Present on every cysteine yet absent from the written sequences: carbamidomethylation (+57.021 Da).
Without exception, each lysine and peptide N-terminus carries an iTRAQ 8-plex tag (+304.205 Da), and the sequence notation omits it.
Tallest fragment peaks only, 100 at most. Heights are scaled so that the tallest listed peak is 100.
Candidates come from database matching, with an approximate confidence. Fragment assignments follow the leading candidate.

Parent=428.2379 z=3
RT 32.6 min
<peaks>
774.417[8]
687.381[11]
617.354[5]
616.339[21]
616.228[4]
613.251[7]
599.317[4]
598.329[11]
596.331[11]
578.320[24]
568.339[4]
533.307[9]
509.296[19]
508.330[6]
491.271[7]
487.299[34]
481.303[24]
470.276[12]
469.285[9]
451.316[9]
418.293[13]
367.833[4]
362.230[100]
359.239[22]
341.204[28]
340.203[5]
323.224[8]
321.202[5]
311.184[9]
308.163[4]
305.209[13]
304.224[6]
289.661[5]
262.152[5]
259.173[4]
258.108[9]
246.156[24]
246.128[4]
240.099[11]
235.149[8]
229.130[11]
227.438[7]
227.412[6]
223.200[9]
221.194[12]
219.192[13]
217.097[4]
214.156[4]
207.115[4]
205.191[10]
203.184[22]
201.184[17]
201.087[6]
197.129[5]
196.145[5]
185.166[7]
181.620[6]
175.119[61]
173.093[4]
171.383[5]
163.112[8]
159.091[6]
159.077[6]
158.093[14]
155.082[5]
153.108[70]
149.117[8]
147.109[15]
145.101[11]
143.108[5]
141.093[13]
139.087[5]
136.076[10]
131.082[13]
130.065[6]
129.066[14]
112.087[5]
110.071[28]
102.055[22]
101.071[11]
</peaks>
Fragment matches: imm(Q) (101.071), imm(E) (102.055), imm(R-NH3) (112.087), SA-CO internal (131.082), y1-NH3 (158.093), SA internal (159.077), AE-CO internal (173.093), y1 (175.119), AE internal (201.087), y2-NH3 (229.130), EQ-H2O internal (240.099), y2 (246.156), EQ internal (258.108), y3 (359.239), b1 (362.230), y4-H2O (469.285), y4-NH3 (470.276), a2 (481.303), y4 (487.299), b2 (509.296), a3 (568.339), b3-H2O (578.320), b3 (596.331), y5-H2O (598.329), y5-NH3 (599.317), y5 (616.339), y6 (687.381), y7 (774.417)
Putative peptide: GFSAEQIAR (99%)
Error: -5.1 ppm
Matched intensity: 50%
Cleavages seen: 8 of 8
From protein: Magnesium transporter 1 (MAGT1, A0A452EIS7)
Protein positions: 43-51
Organism: Capra hircus
Measured neutral mass: 1281.692 Da
Order not fixed by the main ion series: none

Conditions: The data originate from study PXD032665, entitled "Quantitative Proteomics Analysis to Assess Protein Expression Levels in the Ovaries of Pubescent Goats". The sample was sourced from Capra hircus. Experimental condition: strain: Anhui white goat; material: ovary; itraq mix: prepubertal and pubertal ovaries. The digest was prepared with trypsin. Instrument for these spectra: Q Exactive HF.